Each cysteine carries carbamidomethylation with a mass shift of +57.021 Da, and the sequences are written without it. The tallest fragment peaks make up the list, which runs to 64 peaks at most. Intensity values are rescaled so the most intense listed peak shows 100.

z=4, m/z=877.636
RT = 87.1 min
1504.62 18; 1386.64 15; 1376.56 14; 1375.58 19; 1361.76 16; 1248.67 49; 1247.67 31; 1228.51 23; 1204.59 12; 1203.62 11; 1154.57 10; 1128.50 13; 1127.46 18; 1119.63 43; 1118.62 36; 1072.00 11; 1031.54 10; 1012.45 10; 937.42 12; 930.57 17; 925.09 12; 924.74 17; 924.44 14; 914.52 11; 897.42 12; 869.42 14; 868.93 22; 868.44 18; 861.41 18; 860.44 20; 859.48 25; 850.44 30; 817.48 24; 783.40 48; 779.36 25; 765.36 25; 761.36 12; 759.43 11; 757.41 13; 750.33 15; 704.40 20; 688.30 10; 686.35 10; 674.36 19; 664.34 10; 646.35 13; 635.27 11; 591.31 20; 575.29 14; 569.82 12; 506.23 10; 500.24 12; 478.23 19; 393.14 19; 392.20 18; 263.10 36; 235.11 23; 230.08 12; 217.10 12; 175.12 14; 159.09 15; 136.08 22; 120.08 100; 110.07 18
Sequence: FDSGSGWPAFHDVISSEAIEFTDDFSYGMHR, good, 90%
Molecular formula: C158H215N39O51S; Organism: Mus musculus
Peak assignments:
110.07,Imm-H
120.08,Imm-F
136.08,Imm-Y
159.09,Imm-W
175.12,y1
235.11,a2
263.10,b2
500.24,y4
688.30,y11^2+
750.33,y6
897.42,y7
1012.45,y8
1127.46,y9
1228.51,y10
1375.58,y11
1504.62,y12

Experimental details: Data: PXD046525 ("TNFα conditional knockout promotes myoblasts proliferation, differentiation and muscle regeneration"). Sample organism: Mus musculus. Conditions of this sample: material: primary myoblasts; genotype: floxed control (Tnf flox); time: 2 days differentiation; extract: cytoplasmic protein fraction. The enzyme used for digestion was trypsin. MS2 spectra: HCD, acquired on Orbitrap Exploris 480.